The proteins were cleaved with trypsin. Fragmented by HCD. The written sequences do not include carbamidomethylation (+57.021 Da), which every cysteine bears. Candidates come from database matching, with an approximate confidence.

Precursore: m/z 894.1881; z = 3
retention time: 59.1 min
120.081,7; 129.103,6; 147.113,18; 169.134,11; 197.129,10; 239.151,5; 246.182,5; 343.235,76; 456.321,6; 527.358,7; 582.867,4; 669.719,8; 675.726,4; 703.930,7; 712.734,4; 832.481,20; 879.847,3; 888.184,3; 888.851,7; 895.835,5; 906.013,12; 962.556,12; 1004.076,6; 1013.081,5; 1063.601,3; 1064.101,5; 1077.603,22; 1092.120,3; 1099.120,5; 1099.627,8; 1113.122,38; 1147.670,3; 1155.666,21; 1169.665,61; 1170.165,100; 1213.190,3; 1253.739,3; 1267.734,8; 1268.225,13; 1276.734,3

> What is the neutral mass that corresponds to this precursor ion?
Evaluating 3 × (m/z − 1.00728) gives 2679.542 Da.

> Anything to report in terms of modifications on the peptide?
The answer is no.

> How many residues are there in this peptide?
The peptide is 23 residues long.

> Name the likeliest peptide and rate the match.
- VREIIINAVRIEQEFLTEALPVK | 99%

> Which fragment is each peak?
120.081 = imm. F, 129.103 = y1-H2O, 147.113 = y1, 169.134 = int. PV-CO, 197.129 = int. PV, 239.151 = b2-NH3, 246.182 = y2, 343.235 = y3, 456.321 = y4, 527.358 = y5, 582.867 = b10++, 703.930 = b12++, 832.481 = b14++, 888.184 = p-H2O+++, 906.013 = b15++, 962.556 = b16++, 1004.076 = b17-H2O++, 1013.081 = b17++, 1077.603 = b18++, 1092.120 = y19++, 1113.122 = b19++, 1169.665 = b20++, 1170.165 = b20++ iso1, 1213.190 = y21++, 1267.734 = b22++, 1268.225 = b22++ iso1